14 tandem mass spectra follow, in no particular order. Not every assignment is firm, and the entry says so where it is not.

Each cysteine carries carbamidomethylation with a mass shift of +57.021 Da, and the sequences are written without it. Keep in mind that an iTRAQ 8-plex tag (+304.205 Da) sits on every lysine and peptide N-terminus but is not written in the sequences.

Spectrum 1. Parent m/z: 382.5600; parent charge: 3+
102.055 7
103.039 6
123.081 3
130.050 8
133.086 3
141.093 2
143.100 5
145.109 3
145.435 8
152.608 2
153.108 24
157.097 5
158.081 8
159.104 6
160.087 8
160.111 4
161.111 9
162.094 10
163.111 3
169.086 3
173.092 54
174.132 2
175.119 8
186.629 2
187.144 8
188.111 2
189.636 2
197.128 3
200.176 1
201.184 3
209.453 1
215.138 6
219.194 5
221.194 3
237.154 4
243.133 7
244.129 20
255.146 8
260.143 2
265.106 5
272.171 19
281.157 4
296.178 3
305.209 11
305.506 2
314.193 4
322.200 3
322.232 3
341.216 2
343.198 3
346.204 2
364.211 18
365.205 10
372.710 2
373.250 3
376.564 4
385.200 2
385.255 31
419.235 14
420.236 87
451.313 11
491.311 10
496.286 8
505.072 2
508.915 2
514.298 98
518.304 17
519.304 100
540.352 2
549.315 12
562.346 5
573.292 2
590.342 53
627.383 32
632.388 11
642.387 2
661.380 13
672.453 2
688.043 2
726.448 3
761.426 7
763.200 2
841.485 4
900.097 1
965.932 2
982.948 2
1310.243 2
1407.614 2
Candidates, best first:
1. DVLEIPR, 80%
2. another sequence or form, 20%
Ion assignments:
102.055: E immonium
175.119: y1
215.138: int LE-CO
243.133: int LE
255.146: y2-NH3
272.171: y2
305.209: intact tag
314.193: y5++
376.564: prec-H2O+++
385.255: y3
420.236: b1
491.311: a2
496.286: y4-H2O
514.298: y4
519.304: b2
627.383: y5
632.388: b3
726.448: y6
761.426: b4

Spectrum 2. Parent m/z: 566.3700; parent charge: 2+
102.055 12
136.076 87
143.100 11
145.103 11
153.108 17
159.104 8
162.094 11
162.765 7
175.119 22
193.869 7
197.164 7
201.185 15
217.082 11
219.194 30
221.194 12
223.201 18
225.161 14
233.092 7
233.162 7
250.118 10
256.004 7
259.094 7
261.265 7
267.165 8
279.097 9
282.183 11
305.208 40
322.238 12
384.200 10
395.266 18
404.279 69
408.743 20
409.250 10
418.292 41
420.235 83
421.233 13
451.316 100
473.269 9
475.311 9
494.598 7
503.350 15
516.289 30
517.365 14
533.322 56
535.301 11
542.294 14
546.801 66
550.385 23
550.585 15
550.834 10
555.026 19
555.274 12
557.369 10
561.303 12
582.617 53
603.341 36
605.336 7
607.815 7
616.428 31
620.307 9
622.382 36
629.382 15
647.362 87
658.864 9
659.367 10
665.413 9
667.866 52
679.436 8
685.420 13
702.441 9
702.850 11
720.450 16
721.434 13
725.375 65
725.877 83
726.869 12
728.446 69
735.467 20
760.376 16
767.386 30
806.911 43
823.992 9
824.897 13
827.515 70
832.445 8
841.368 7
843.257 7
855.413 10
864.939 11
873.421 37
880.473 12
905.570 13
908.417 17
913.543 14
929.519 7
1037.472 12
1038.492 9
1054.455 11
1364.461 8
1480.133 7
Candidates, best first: no confident match

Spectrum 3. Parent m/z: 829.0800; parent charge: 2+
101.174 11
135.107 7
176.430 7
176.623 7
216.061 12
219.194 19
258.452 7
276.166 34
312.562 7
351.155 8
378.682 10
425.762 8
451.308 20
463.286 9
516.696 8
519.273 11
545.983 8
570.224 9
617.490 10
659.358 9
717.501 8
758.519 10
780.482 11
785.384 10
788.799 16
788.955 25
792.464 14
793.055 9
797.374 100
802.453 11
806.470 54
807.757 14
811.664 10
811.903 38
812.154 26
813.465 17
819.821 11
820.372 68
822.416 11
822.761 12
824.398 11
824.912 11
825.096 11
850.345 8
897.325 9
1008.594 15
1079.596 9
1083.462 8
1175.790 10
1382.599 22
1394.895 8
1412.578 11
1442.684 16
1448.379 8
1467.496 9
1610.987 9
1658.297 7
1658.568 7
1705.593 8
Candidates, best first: not identified

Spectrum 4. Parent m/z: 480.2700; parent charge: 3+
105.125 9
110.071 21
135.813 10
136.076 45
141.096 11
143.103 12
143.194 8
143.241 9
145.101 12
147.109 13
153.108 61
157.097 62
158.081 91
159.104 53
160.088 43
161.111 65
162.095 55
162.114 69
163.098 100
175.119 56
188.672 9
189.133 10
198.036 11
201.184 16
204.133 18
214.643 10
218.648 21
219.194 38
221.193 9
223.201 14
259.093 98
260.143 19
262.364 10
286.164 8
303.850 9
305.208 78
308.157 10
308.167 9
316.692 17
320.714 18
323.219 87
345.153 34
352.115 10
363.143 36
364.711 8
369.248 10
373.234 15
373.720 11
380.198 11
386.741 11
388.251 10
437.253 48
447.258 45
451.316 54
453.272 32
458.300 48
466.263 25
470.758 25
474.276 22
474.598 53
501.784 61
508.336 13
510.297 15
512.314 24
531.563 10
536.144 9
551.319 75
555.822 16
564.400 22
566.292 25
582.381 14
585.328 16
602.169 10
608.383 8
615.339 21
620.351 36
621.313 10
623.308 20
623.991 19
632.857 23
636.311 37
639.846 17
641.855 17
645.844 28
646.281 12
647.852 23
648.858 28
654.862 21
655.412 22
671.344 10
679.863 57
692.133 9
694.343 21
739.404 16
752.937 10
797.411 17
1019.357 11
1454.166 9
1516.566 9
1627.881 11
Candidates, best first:
1. RGNIQEVYR, 65%
2. another sequence or form, 35%
Ion assignments:
136.076: Y immonium
175.119: y1
316.692: b3++
373.234: b4++
437.253: y3
474.598: prec-NH3+++
501.784: b6++
551.319: b7++
566.292: y4

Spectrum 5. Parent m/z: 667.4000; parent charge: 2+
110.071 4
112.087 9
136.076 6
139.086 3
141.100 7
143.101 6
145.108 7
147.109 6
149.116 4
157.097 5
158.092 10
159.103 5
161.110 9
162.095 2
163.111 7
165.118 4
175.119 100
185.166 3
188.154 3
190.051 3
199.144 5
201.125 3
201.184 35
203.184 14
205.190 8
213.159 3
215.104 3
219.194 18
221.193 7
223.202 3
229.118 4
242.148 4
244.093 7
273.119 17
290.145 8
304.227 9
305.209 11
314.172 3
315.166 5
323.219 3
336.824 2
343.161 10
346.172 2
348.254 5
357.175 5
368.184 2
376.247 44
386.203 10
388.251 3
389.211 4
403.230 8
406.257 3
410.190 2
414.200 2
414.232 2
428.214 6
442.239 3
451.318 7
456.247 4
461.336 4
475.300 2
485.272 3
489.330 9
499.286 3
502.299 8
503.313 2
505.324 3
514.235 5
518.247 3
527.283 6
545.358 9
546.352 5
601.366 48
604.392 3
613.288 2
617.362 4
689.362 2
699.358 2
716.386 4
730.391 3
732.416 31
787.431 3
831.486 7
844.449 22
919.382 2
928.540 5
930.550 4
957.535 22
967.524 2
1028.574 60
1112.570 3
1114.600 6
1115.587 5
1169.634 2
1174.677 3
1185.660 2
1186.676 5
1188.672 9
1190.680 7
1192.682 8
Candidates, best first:
1. TVVLVEVDR, 90%
Backbone bonds with an ion: 7 of 8
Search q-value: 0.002
Stretches of unproven order: L4-V5
Ion assignments:
112.087: R-NH3 immonium
158.092: y1-NH3
175.119: y1
273.119: y2-NH3
290.145: y2
305.209: intact tag
389.211: y3
406.257: b1
505.324: b2
518.247: y4
604.392: b3
928.540: y8

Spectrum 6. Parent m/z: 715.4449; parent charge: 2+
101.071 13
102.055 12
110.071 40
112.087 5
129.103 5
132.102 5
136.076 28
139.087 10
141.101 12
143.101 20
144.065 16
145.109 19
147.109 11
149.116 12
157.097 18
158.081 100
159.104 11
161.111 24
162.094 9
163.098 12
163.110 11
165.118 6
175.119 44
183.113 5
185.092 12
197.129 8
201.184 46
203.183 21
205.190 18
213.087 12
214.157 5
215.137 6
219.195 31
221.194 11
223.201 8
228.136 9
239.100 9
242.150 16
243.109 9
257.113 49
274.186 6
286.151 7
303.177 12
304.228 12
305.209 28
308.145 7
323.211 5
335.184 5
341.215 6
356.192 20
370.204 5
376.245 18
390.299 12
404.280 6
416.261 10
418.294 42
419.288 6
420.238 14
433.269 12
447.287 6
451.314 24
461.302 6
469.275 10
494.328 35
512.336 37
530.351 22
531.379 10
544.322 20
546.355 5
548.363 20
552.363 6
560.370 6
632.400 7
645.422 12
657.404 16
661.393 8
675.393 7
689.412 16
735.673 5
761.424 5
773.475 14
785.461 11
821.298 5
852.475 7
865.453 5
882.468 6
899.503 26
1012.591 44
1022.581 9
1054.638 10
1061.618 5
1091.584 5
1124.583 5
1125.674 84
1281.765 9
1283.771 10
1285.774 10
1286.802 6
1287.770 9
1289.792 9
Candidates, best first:
1. ILNQIQLAGR, 98%
Backbone bonds with an ion: 8 of 9
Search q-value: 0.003
Stretches of unproven order: A8-G9
Ion assignments:
101.071: Q immonium
112.087: R-NH3 immonium
175.119: y1
286.151: y3-NH3
303.177: y3
390.299: a1
416.261: y4
418.294: b1
531.379: b2
544.322: y5
645.422: b3
657.404: y6
773.475: b4
785.461: y7
899.503: y8
1012.591: y9

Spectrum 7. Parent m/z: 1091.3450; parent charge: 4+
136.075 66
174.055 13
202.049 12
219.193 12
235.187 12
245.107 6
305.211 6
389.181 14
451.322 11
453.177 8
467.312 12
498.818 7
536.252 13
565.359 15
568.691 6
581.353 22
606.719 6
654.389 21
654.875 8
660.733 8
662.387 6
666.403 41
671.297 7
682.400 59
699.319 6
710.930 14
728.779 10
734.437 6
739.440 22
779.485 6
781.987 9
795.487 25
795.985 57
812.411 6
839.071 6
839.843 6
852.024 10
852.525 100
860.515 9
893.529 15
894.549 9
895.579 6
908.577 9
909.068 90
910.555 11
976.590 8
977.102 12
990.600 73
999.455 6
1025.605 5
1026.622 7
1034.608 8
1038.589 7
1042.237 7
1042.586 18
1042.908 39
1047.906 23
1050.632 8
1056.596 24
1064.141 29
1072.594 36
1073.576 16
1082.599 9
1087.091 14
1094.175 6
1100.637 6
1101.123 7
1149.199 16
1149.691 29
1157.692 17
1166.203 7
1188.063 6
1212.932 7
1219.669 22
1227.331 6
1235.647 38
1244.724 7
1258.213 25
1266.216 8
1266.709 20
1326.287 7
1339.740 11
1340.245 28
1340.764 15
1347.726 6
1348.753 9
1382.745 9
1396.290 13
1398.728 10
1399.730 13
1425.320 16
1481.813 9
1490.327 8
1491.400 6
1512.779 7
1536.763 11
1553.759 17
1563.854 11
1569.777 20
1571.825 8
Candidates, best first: not identified

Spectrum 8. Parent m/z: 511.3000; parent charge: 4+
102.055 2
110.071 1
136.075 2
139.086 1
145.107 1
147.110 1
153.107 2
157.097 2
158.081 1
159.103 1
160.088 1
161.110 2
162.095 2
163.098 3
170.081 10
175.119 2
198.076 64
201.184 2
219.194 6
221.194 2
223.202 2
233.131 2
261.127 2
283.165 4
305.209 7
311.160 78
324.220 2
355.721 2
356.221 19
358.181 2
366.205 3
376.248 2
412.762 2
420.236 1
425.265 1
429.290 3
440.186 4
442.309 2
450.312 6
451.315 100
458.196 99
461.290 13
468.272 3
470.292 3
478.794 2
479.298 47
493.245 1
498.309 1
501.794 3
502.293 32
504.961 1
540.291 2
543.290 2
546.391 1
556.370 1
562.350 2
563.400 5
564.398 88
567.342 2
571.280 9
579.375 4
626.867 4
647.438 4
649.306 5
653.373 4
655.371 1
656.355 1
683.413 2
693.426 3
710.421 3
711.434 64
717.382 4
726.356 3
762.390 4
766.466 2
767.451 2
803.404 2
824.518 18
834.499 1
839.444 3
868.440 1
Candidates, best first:
1. VDVRLDTDIM[Oxidation]LK, 55%
2. another sequence or form, 45%
Ion assignments:
305.209: intact tag
324.220: y3-CH4SO++
356.221: y3++
412.762: y4++
451.315: y1
501.794: b6++
546.391: y2-H2O
564.398: y2
647.438: y3-CH4SO
693.426: y3-H2O
711.434: y3
824.518: y4

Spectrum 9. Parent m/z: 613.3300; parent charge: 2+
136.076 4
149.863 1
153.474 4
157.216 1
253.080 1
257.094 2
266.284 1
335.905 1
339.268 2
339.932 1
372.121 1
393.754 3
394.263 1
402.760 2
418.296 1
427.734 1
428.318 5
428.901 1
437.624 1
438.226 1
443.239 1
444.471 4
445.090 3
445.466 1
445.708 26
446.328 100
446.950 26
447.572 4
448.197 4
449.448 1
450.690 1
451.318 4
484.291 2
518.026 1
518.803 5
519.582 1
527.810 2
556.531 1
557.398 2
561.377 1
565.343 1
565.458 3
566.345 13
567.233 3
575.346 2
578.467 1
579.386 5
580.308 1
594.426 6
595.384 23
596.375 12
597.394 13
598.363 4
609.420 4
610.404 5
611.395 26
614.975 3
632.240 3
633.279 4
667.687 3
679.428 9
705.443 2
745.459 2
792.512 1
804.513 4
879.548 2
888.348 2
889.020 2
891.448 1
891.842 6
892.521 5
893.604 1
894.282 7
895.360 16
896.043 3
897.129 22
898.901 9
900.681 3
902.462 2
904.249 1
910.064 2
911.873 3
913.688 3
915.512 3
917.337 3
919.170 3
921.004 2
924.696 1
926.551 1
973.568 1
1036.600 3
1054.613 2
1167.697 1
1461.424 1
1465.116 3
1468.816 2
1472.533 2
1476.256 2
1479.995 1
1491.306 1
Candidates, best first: no confident match

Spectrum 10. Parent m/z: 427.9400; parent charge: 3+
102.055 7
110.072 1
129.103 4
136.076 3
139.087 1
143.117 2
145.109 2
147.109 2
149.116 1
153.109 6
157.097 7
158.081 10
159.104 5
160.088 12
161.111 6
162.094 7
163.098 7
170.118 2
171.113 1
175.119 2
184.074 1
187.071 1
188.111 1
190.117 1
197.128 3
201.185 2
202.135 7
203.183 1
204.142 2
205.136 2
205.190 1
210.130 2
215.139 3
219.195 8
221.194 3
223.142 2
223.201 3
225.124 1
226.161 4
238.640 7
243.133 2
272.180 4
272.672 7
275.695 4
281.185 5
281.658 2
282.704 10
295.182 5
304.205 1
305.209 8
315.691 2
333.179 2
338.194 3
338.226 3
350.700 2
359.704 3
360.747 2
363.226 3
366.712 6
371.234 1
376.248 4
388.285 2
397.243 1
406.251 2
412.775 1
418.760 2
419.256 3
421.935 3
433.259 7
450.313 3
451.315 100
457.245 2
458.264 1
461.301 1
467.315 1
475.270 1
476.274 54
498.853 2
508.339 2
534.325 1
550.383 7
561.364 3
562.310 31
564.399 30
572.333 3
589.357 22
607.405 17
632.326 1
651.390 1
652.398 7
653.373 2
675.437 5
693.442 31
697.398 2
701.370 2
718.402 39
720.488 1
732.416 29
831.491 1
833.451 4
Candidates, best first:
1. AGELGVK, 55%
2. another sequence or form, 45%
Ion assignments:
102.055: E immonium
226.161: y1++
275.695: y2++
304.205: y3++
305.209: intact tag
360.747: y4++
376.248: b1
421.935: prec-H2O+++
451.315: y1
550.383: y2
562.310: b3
607.405: y3
720.488: y4
732.416: b5

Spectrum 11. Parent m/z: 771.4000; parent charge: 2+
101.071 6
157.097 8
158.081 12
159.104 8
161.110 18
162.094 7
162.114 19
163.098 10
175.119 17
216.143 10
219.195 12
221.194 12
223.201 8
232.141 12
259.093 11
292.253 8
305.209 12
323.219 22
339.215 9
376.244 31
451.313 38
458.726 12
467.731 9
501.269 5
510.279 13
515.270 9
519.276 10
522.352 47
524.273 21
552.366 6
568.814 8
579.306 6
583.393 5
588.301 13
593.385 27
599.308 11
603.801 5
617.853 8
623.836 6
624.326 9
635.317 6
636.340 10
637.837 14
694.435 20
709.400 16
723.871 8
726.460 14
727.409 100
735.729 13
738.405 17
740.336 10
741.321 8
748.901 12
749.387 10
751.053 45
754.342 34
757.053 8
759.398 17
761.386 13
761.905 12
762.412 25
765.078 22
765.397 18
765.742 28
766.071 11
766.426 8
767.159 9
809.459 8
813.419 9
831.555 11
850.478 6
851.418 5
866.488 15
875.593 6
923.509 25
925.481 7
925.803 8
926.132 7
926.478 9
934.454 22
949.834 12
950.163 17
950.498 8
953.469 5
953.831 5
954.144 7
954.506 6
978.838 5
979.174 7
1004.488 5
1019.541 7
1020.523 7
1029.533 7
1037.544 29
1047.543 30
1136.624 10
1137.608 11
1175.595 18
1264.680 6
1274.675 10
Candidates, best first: unknown

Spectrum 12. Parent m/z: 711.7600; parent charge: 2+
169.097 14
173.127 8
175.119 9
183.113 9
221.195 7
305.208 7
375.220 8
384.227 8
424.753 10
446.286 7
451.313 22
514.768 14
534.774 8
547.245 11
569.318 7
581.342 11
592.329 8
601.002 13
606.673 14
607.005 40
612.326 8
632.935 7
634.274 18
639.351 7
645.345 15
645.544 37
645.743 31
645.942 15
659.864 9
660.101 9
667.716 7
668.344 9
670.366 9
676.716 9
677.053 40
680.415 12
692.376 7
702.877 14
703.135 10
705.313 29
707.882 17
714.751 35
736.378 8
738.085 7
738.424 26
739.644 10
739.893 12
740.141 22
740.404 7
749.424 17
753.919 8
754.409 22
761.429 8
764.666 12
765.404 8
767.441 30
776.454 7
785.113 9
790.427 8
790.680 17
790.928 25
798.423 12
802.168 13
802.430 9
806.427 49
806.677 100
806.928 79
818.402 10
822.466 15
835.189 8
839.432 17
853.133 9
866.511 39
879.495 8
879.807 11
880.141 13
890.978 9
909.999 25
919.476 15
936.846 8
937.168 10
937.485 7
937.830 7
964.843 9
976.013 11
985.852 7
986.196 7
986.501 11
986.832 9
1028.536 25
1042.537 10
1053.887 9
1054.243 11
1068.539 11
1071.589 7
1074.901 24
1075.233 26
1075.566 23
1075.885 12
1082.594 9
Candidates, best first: none found

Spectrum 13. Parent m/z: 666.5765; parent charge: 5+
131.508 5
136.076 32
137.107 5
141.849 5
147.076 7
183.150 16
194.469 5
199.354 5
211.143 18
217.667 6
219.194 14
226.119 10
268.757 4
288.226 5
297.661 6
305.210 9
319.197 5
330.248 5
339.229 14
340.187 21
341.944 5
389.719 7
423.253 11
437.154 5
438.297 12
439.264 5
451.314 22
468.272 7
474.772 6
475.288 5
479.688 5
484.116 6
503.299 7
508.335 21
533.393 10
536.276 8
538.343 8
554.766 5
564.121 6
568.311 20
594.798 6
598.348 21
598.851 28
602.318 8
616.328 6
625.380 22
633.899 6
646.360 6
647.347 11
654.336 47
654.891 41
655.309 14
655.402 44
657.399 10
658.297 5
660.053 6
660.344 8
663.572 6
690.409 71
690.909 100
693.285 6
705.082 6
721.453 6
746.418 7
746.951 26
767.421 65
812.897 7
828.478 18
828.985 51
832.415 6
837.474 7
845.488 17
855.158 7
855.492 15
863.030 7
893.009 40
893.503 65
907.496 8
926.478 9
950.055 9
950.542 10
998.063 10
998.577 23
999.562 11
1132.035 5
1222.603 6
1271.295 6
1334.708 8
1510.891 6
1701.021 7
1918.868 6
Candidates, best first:
1. YGEIPQASAIPLEYLALLRPAAEGAAALR, 90%
Backbone bonds with an ion: 10 of 28
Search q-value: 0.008
Stretches of unproven order: G2-E3, P5-I10, P11-L12, L18-R29
Ion assignments:
136.076: Y immonium
305.210: intact tag
340.187: int EIP
468.272: b1
568.311: int PQASAI
598.348: y12++
598.851: y12++ isotope
616.328: int PLEYL
654.336: b3
654.891: y13++
690.409: y14++
690.909: y14++ isotope
746.951: y15++
767.421: b4
828.478: y16++
893.009: y17++
893.503: y17++ isotope
998.063: y19++
1334.708: b10

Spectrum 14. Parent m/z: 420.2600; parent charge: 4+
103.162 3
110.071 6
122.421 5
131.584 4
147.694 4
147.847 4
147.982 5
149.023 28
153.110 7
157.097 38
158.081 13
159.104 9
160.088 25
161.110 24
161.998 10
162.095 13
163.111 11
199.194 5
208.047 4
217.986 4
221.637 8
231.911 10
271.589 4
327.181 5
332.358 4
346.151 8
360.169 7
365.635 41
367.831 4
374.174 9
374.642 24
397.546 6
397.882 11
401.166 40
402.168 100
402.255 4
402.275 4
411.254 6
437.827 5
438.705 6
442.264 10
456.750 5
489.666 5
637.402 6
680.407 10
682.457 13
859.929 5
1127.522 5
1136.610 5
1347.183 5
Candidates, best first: none found

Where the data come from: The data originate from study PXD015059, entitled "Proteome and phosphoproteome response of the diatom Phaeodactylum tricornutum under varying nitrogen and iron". Organism of origin: Phaeodactylum tricornutum. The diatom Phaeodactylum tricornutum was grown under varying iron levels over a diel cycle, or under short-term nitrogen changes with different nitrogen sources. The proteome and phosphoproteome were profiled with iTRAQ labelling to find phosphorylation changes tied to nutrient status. The digesting enzyme was trypsin. Measurements were performed with LTQ Orbitrap Velos as the instrument.